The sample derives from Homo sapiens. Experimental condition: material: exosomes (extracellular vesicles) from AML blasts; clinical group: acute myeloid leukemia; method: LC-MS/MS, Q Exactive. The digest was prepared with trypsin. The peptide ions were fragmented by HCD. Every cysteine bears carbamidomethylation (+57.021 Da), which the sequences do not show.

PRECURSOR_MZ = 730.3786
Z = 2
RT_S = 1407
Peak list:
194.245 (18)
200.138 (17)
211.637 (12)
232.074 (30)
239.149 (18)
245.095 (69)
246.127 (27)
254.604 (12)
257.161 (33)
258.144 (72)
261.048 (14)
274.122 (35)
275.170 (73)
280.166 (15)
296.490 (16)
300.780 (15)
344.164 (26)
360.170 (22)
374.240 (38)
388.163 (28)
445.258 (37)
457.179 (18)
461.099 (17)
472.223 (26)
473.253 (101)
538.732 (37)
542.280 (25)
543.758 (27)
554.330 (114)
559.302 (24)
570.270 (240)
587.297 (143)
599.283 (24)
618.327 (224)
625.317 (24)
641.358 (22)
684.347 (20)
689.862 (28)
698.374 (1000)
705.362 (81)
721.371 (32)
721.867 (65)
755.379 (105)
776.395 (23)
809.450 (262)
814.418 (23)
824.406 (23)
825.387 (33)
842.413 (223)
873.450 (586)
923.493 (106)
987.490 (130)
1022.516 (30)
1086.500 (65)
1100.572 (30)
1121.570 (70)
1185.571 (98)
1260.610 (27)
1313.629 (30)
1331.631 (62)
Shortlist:
  KACLNPASPM[+15.9949]VQK [0.99]
Elemental formula: C61H106N18O19S2 | Monoisotopic mass: 1458.7323 Da | Backbone bonds with an ion: 11 of 12 | Protein match: C-X-C motif chemokine 3 (CXCL3, P19876) | Measured neutral mass: 1458.743 Da
Peak assignments: 200.138: b2 | 232.074: internal AC | 245.095: internal PM[+15.9949] | 246.127: internal CL-CO | 257.161: y2-H2O | 258.144: y2-NH3 | 274.122: internal CL | 275.170: y2 | 344.164: internal PM[+15.9949]V | 360.170: b3 | 374.240: y3 | 388.163: internal CLN | 445.258: a4 | 472.223: internal PM[+15.9949]VQ | 473.253: b4 | 542.280: y10-NH3++ | 543.758: b10++ | 554.330: y5-CH4SO | 559.302: a5 | 570.270: b5-NH3 | 587.297: b5 | 599.283: internal PASPM[+15.9949]V | 618.327: y5 | 641.358: y6-CH4SO | 684.347: b6 | 698.374: p-CH4SO++ | 705.362: y6 | 721.371: p-H2O++ | 721.867: p-NH3++ | 755.379: b7 | 776.395: y7 | 809.450: y8-CH4SO | 814.418: a8 | 824.406: b8-H2O | 825.387: b8-NH3 | 842.413: b8 | 873.450: y8 | 923.493: y9-CH4SO | 987.490: y9 | 1086.500: b10 | 1100.572: y10 | 1121.570: b11-CH4SO | 1185.571: b11 | 1260.610: y11 | 1313.629: b12 | 1331.631: y12